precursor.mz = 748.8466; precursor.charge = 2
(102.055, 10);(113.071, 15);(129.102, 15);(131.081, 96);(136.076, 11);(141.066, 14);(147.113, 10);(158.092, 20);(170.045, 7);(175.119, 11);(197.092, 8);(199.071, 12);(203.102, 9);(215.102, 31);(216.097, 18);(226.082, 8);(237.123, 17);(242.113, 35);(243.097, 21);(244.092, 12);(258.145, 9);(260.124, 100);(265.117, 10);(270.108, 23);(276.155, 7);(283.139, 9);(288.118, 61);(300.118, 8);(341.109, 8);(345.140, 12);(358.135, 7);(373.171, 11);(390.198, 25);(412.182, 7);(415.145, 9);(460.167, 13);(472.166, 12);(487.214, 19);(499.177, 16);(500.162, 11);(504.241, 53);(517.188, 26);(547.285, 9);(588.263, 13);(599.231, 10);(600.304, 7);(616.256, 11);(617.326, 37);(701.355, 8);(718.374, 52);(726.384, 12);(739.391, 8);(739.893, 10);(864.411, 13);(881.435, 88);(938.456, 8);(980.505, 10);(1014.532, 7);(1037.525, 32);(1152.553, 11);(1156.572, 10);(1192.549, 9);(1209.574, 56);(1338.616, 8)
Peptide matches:
  [Carbamidomethyl]-TEGDGVYTLNNEK	0.55
  TE[Carbamidomethyl]GDGVYTLNNEK	0.15
The peaks do not settle the modification site.
Labelled peaks, assuming the first: 147.113 -> y(1), 276.155 -> y(2), 390.198 -> y(3), 504.241 -> y(4), 617.326 -> y(5), 718.374 -> y(6), 881.435 -> y(7), 980.505 -> y(8), 1037.525 -> y(9), 1152.553 -> y(10), 1209.574 -> y(11), 1338.616 -> y(12), 288.118 -> b(2), 345.140 -> b(3), 460.167 -> b(4), 517.188 -> b(5), 616.256 -> b(6), 129.102 -> y(1)-H2O, 258.145 -> y(2)-H2O, 373.171 -> y(3)-NH3, 487.214 -> y(4)-NH3, 600.304 -> y(5)-NH3, 864.411 -> y(7)-NH3, 1192.549 -> y(11)-NH3, 270.108 -> b(2)-H2O, 499.177 -> b(5)-H2O, 131.081 -> a(1), 260.124 -> a(2), 588.263 -> a(6), 216.097 -> NE-CO internal, 226.082 -> NE-H2O internal, 237.123 -> YT-CO internal, 244.092 -> NE internal, 265.117 -> YT internal, 358.135 -> NNE internal, 102.055 -> immonium E, 136.076 -> immonium Y

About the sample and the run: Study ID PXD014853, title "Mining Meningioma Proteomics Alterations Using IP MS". Sample from Homo sapiens. The proteins had been digested by trypsin. Peptides were fragmented with HCD and the spectra were recorded on Q Exactive.